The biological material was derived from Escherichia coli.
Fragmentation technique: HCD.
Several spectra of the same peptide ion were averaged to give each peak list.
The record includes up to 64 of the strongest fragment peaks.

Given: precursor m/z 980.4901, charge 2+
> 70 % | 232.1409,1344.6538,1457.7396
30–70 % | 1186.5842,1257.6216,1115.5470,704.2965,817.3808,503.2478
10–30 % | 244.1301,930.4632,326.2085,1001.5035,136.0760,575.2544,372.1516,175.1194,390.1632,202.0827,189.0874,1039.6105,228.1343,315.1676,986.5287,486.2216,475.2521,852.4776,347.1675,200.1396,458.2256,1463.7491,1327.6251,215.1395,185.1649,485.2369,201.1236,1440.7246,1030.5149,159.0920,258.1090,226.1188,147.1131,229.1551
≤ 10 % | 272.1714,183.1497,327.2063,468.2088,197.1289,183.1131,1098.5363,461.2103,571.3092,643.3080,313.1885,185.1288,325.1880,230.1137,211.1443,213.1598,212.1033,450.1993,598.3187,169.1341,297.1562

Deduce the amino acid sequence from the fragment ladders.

Precursor m/z 980.4901 at 2+ works out to 1958.966 Da neutral mass.

The y series goes from the C-terminus, and its starting value is water plus a proton (19.018):
y1 175.1194: +156.1016 = R
y2 232.1409: +57.0215 = G
y3 347.1675: +115.0266 = maybe D
y4 461.2103: +114.0428 = N
y5 575.2544: +114.0441 = N
y6 704.2965: +129.0421 = E
y7 817.3808: +113.0843 = L/I
y8 930.4632: +113.0824 = L/I
y9 1001.5035: +71.0403 = A
y10 1115.5470: +114.0435 = N
y11 1186.5842: +71.0372 = A
y12 1257.6216: +71.0374 = A
y13 1344.6538: +87.0322 = S
y14 1457.7396: +113.0858 = L/I
Beyond the last y ion, up to the whole peptide (MH+): 502.23 = an open gap

From the N-terminus, the b series, with one proton (1.007) as its origin:
b2 189.0874: +188.0801 = a gap (could be G + M, or S + T, in either order)
b4 390.1632: +201.0758 = a gap (could be N + S, in either order)
b5 503.2478: +113.0846 = L/I
b? 1030.5149: +527.2671 = an open gap

Sequence with mass gaps: [188.0801 Da][201.0758 Da]LLSAANALLENN[115.0266 Da]GR. L stands for leucine or isoleucine, which have the same mass.

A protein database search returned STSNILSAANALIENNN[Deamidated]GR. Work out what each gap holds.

ST weighs 188.080, for the gap of 188.0801.
SN weighs 201.075, for the gap of 201.0758.
N[Deamidated] weighs 115.027, for the gap of 115.0266.
The peptide's calculated mass is 1958.966 Da.

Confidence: 99%
Interpreted peaks: y1 = 175.1194 | internal LS-H2O = 183.1131 | internal AL = 185.1288 | b2 = 189.0874 | internal NI-CO = 200.1396 | internal LS = 201.1236 | internal SN = 202.0827 | internal SAA-H2O = 212.1033 | internal NI = 228.1343 | internal SAA = 230.1137 | y2 = 232.1409 | b3-H2O = 258.1090 | internal SNI-H2O = 297.1562 | internal SNI = 315.1676 | y3 = 347.1675 | b4-H2O = 372.1516 | b4 = 390.1632 | y4 = 461.2103 | a5 = 475.2521 | b5-H2O = 485.2369 | b5-NH3 = 486.2216 | b5 = 503.2478 | y5 = 575.2544 | b6-H2O = 598.3187 | y6 = 704.2965 | y7 = 817.3808 | y8 = 930.4632 | y9 = 1001.5035 | b11 = 1030.5149 | y10 = 1115.5470 | y11 = 1186.5842 | y12 = 1257.6216 | y13-NH3 = 1327.6251 | y13 = 1344.6538 | y14 = 1457.7396